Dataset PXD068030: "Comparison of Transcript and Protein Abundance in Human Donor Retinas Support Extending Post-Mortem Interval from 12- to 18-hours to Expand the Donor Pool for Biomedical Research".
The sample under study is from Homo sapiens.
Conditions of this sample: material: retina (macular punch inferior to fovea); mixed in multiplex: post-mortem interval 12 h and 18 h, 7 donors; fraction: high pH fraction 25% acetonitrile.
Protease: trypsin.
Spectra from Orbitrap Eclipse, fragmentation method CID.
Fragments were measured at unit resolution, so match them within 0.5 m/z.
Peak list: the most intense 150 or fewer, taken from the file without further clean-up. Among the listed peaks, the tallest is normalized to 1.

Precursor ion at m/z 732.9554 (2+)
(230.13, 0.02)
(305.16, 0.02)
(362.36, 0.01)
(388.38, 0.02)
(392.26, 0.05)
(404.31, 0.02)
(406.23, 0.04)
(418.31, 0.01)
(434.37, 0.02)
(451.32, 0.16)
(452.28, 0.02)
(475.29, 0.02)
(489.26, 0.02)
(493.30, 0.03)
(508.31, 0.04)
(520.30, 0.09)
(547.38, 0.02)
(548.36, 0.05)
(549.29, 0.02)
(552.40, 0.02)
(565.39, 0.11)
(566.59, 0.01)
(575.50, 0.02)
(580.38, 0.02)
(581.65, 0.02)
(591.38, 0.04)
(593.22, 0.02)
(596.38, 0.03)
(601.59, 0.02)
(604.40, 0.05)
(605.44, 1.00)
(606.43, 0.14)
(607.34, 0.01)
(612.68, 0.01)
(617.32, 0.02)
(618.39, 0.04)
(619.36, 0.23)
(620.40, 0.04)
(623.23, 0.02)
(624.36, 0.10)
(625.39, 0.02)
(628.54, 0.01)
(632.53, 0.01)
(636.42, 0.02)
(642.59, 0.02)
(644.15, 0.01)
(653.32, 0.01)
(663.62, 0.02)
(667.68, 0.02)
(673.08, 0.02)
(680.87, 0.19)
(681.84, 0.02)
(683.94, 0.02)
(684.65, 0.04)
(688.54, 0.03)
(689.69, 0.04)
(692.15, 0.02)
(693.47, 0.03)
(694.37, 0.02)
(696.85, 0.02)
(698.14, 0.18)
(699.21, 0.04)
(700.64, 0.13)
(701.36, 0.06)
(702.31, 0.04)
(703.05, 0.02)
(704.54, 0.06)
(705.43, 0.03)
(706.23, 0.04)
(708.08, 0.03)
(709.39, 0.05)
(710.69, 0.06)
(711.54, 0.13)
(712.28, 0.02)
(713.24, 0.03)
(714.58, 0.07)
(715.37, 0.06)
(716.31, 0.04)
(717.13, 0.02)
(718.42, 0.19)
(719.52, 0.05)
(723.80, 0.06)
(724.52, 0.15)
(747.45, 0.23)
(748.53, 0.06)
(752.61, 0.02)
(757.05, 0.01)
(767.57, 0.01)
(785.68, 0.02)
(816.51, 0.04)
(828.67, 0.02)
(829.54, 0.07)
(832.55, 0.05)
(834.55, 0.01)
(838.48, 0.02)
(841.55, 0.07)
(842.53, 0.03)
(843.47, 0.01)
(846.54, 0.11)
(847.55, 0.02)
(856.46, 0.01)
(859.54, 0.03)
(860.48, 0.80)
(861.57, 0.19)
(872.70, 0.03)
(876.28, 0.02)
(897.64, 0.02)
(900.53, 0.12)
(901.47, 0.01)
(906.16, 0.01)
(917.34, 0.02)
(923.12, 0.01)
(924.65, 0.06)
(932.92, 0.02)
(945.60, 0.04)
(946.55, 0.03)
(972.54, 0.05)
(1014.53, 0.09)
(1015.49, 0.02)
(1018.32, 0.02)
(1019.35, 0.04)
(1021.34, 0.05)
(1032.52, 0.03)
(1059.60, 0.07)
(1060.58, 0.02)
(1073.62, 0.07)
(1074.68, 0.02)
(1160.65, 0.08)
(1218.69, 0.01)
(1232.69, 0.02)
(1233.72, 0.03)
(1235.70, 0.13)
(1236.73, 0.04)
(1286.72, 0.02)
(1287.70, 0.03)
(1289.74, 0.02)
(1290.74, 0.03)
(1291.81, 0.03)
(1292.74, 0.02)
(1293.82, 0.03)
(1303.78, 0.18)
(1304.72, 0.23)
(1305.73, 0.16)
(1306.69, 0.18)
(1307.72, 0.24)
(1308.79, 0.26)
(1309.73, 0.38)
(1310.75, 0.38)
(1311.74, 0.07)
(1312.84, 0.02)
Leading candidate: [TMTpro]-TNVQLPGK[TMTpro]
How sure: confident
Lower-ranked matches: none in contention
Modified residues: a TMTpro tag on the N-terminus and a TMTpro tag on K8; Theoretical neutral mass: 1463.8957 Da; Precursor error: +0.4 ppm; Intensity explained: 38%; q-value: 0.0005; Taxon: Homo sapiens
Identified fragments:
mz,ion
406.23,b1
451.32,y1
452.28,y1 13C
508.31,y2
520.30,b2
591.38,a3
605.44,y3
606.43,y3 13C
619.36,b3
620.40,b3 13C
718.42,y4
747.45,b4
748.53,b4 13C
829.54,y5-NH3
832.55,a5
846.54,y5
847.55,y5 13C
860.48,b5
861.57,b5 13C
945.60,y6
946.55,y6 13C
1014.53,b7
1015.49,b7 13C
1059.60,y7
1060.58,y7 13C